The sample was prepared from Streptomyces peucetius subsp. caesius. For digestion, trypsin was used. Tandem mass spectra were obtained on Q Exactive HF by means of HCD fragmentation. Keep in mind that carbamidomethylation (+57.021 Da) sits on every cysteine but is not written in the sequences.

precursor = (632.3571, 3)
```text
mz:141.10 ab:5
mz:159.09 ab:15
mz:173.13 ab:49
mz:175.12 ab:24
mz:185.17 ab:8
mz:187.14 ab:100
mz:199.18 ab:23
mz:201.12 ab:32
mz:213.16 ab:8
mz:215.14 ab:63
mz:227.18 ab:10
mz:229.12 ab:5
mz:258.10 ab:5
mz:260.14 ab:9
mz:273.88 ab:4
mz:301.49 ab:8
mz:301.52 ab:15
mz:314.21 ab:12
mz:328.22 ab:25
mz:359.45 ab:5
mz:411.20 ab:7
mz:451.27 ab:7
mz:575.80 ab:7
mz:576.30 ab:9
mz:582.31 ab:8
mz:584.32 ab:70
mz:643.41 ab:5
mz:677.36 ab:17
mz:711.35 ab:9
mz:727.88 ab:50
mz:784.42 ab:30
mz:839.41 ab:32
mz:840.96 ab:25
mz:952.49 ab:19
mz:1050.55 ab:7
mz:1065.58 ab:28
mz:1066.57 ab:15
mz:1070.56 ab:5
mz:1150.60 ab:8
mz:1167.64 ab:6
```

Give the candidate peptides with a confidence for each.
TLLITWPGSGPENVVRR (0.99)

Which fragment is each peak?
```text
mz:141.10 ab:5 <n/a>
mz:159.09 ab:15 <W immonium>
mz:173.13 ab:49 <n/a>
mz:175.12 ab:24 <y1>
mz:185.17 ab:8 <n/a>
mz:187.14 ab:100 <a2>
mz:199.18 ab:23 <LL-CO internal>
mz:201.12 ab:32 <n/a>
mz:213.16 ab:8 <n/a>
mz:215.14 ab:63 <b2>
mz:227.18 ab:10 <LL internal>
mz:229.12 ab:5 <n/a>
mz:258.10 ab:5 <n/a>
mz:260.14 ab:9 <n/a>
mz:273.88 ab:4 <n/a>
mz:301.49 ab:8 <n/a>
mz:301.52 ab:15 <n/a>
mz:314.21 ab:12 <n/a>
mz:328.22 ab:25 <b3>
mz:359.45 ab:5 <n/a>
mz:411.20 ab:7 <n/a>
mz:451.27 ab:7 <n/a>
mz:575.80 ab:7 <y11-NH3++>
mz:576.30 ab:9 <y11-NH3++ 13C>
mz:582.31 ab:8 <n/a>
mz:584.32 ab:70 <y11++>
mz:643.41 ab:5 <y5>
mz:677.36 ab:17 <y12++>
mz:711.35 ab:9 <n/a>
mz:727.88 ab:50 <y13++>
mz:784.42 ab:30 <y14++>
mz:839.41 ab:32 <n/a>
mz:840.96 ab:25 <y15++>
mz:952.49 ab:19 <n/a>
mz:1050.55 ab:7 <n/a>
mz:1065.58 ab:28 <n/a>
mz:1066.57 ab:15 <n/a>
mz:1070.56 ab:5 <y10>
mz:1150.60 ab:8 <y11-NH3>
mz:1167.64 ab:6 <y11>
```
Likely co-fragmented peptide: TVLIQEMIYR [z=2] - b2 201.12, b3 314.21, y4 582.31, y5 711.35, y6 839.41, y7 952.49, y8 1065.58